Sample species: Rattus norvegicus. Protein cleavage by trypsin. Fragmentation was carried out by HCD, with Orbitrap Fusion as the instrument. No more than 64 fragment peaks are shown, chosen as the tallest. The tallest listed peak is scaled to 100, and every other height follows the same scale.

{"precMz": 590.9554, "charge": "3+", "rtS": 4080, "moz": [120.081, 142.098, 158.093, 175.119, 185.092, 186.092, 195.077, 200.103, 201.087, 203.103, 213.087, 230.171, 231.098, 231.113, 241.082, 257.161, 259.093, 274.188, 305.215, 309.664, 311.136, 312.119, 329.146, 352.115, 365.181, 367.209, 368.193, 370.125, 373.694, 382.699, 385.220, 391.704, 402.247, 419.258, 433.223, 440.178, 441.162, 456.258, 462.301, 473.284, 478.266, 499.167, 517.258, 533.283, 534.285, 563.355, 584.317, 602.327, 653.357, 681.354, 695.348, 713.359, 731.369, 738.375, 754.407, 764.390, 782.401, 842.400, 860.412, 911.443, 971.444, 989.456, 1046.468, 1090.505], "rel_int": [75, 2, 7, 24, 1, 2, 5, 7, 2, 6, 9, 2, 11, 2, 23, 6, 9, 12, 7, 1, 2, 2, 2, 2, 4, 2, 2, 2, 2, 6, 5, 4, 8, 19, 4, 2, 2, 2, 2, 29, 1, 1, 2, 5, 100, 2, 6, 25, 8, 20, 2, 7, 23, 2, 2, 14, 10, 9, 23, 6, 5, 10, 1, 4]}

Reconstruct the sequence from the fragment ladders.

Precursor m/z = 590.9554, charge = 3+, neutral mass = 1769.844 Da.

y ladder as read from the C-terminus, with water plus a proton (19.018) as the base:
y1 175.119: +156.101 = R
y2 274.188: +99.069 = V
y3 402.247: +128.059 = Q
y4 473.284: +71.037 = A
y5 602.327: +129.043 = E
y6 731.369: +129.042 = E
y7 860.412: +129.043 = E
y8 989.456: +129.044 = E
y9 1090.505: +101.049 = T
Gap from the last y ion to MH+: 680.35 = an unassigned stretch

The b ladder begins at 1.007 (a proton) and is read from the N-terminus:
b1 419.258: +418.251 = N with the terminal +304.21
b2 534.285: +115.027 = D
b3 681.354: +147.069 = F
b4 782.401: +101.047 = T
b5 911.443: +129.042 = E

Matched peptide: [TMTpro]-NDFTEEEEAQVR. Calculated mass: 1769.839 Da.

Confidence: very strong
Peak identities:
120.081  F immonium
158.093  y1-NH3
175.119  y1
200.103  internal AQ
201.087  internal EA
203.103  internal TE-CO
213.087  internal TE-H2O
231.098  internal TE
241.082  internal EE-H2O
257.161  y2-NH3
259.093  internal EE
274.188  y2
305.215  cleaved tag
311.136  internal EAQ-H2O
329.146  internal EAQ
385.220  y3-NH3
402.247  y3
419.258  b1
456.258  y4-NH3
473.284  y4
517.258  b2-NH3
534.285  b2
584.317  y5-H2O
602.327  y5
653.357  a3
681.354  b3
713.359  y6-H2O
731.369  y6
754.407  a4
764.390  b4-H2O
782.401  b4
842.400  y7-H2O
860.412  y7
911.443  b5
971.444  y8-H2O
989.456  y8
1090.505  y9